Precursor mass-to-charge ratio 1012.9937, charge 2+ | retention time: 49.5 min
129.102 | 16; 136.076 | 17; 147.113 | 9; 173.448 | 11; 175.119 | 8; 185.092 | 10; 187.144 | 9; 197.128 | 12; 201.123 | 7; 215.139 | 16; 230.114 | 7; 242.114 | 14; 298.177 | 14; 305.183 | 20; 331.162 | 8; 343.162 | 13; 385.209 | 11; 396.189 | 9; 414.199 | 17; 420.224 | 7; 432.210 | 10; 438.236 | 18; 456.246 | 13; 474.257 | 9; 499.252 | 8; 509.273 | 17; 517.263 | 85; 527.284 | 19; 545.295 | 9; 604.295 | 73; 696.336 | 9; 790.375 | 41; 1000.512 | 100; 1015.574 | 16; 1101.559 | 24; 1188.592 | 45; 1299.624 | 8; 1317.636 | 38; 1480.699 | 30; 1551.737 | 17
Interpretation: LTTSAAYESTPIWSPDGTK
Conf.: 99%
Chemical formula: C90H137N21O32
Calculated monoisotopic mass: 2023.9739 Da
Mass error: -0.5 ppm
Explained intensity: 82%
Neutral mass: 2023.973 Da
Stretches of unproven order: L1-T2, T3-A5, P11-I12, P15-D16, G17-T18
Peak labels: y1-18 (129.102), Imm-Y (136.076), y1 (147.113), SP internal (185.092), a2 (187.144), b2-18 (197.128), b2 (215.139), SAA internal (230.114), b3-18 (298.177), y3 (305.183), TSAA internal (331.162), b4-18 (385.209), b5-18 (456.246), b5 (474.257), y5-18 (499.252), y5 (517.263), b6-18 (527.284), b6 (545.295), y6 (604.295), PIWSPD internal (696.336), y7 (790.375), y9 (1000.512), y10 (1101.559), y11 (1188.592), y12-18 (1299.624), y12 (1317.636), y13 (1480.699), y14 (1551.737)

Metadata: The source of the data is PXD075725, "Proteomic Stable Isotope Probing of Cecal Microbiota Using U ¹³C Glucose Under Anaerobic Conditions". Proteomic stable isotope probing was used to identify active members of mouse cecal microbiota that assimilate carbon from glucose. Cecal microbiota were incubated anaerobically in deoxygenated M9 medium with 100% U-13C glucose, and proteins were analysed by metaproteomics to measure 13C incorporation. The peptides come from proteins digested with trypsin. Instrument: Orbitrap Fusion Lumos; fragmentation: HCD.